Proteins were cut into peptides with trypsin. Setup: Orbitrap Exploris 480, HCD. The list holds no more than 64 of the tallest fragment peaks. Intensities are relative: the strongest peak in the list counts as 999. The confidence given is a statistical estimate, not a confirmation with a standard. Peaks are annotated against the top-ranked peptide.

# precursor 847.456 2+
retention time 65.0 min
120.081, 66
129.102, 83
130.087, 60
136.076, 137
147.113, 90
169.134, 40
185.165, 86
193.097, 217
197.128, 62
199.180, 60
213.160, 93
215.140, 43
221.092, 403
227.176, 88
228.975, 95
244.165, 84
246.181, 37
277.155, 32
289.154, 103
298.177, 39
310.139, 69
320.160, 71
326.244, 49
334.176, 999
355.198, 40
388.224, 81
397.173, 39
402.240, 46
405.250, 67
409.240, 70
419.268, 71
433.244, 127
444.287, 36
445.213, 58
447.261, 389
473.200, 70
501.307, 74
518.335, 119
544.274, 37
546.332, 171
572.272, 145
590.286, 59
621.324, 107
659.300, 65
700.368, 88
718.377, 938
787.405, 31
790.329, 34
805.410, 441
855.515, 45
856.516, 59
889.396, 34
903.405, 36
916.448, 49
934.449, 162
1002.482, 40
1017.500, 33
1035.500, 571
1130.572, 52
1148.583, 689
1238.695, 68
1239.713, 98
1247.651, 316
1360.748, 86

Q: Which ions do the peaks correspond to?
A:
- y1, 147.113
- y2, 246.181
- y3, 409.240
- y5, 621.324
- y6, 718.377
- y7, 805.410
- y8, 934.449
- y9, 1035.500
- y10, 1148.583
- y11, 1247.651
- y12, 1360.748
- b2, 221.092
- b3, 334.176
- b4, 447.261
- b5, 546.332
- y1-18, 129.102
- y1-17, 130.087
- y6-18, 700.368
- y7-18, 787.405
- y8-18, 916.448
- y10-18, 1130.572
- a2, 193.097
- a4, 419.268
- a5, 518.335
- internal-LV-28, 185.165
- internal-IT-18, 197.128
- internal-LL-28, 199.180
- internal-LV, 213.160
- internal-IT, 215.140
- internal-LL, 227.176
- internal-YL, 277.155
- internal-PPD, 310.139
- internal-LLV, 326.244
- internal-SPPD, 397.173
- internal-PPDY, 473.200
- internal-PPDYV, 572.272
- imm Y, 136.076

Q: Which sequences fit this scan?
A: {"GYLLVITESPPDYVK": 0.99}

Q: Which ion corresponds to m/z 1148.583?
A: m/z 1148.583 is assigned as y10, that is, the last 10 residues (ITESPPDYVK), charge 1+.

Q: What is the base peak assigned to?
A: Assignment for m/z 334.176: b3, i.e. the first 3 residues (GYL), charge 1+.